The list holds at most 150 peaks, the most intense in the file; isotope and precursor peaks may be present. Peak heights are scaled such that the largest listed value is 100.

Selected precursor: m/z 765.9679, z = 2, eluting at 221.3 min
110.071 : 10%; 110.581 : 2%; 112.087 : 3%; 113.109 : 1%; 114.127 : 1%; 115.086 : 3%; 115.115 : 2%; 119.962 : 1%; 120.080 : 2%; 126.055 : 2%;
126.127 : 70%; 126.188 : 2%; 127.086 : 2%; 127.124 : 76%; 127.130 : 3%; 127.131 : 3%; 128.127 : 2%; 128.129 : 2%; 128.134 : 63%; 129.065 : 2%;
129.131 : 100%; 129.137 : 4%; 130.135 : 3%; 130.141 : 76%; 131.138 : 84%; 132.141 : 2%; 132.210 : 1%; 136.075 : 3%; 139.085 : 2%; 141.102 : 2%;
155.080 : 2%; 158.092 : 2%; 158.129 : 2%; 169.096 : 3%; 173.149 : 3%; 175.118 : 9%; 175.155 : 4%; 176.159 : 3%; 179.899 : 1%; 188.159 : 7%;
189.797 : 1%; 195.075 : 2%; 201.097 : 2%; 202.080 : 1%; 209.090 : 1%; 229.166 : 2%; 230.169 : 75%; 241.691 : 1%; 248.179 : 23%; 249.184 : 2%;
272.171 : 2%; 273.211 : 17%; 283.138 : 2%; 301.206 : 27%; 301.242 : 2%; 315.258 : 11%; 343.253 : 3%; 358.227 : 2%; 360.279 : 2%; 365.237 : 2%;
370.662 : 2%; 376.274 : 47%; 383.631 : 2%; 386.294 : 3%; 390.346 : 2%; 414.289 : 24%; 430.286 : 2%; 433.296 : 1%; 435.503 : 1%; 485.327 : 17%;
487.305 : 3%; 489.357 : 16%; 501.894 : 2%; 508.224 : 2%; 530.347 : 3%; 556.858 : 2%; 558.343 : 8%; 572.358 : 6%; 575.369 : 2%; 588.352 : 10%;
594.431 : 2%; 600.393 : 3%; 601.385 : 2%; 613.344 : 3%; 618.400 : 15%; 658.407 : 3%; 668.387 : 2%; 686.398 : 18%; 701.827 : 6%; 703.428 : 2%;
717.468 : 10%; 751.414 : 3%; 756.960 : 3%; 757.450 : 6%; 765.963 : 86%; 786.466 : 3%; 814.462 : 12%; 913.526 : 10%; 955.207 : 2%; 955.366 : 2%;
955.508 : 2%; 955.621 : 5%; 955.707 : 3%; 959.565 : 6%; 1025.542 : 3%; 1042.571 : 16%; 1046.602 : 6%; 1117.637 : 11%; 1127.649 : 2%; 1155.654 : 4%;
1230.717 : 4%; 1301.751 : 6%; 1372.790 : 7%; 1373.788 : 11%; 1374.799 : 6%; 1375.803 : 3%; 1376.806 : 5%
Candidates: {"(tmt)-AIASNQVEIK(tmt)": 0.99}
Modified residues: a TMT 6/10/11-plex tag on the N-terminus and a TMT 6/10/11-plex tag on K10; Formula: C62[13C]8H121N15[15N]2O20; Calculated monoisotopic mass: 1529.9183 Da; Precursor error: +1.9 ppm; Share of listed intensity explained: 79%; Backbone bonds with an ion: 9 of 9; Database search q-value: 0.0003; Observed mass: 1529.921 Da
Annotated peaks: reporter = 129.131 | precursor^2 = 765.963 | reporter = 131.138 | reporter = 127.124 | reporter = 130.141 | whole tag = 230.169 | reporter = 126.127 | reporter = 128.134 | y1 = 376.274 | b1 = 301.206 | b2 = 414.289 | b5 = 686.398 | b3 = 485.327 | a1 = 273.211 | b8 = 1042.571 | y2 = 489.357 | y3 = 618.400 | b6 = 814.462 | y8 = 1117.637 | b7 = 913.526 | y4 = 717.468 | b4 = 572.358 | precursor-17^2 = 757.450 | y6 = 959.565 | y7 = 1046.602 | reporter = 129.137 | b9 = 1155.654 | y9 = 1230.717 | a5 = 658.407 | precursor-18^2 = 756.960 | b8-17 = 1025.542 | a6 = 786.466 | a2 = 386.294 | reporter = 127.130 | reporter = 130.135 | y3-18 = 600.393 | reporter = 127.131 | reporter = 128.129 | reporter = 128.127 | b5-18 = 668.387 | reporter+i = 132.141 | int SN = 202.080

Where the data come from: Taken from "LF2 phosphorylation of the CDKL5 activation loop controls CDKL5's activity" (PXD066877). Sample source (organism): Chlamydomonas reinhardtii. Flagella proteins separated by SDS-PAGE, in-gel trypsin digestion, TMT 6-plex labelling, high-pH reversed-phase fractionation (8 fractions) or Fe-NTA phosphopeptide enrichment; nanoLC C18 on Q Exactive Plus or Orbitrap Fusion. Recorded for this sample: method: TMT 6-plex, Q Exactive Plus. The protease used was trypsin. Ions fragmented via HCD.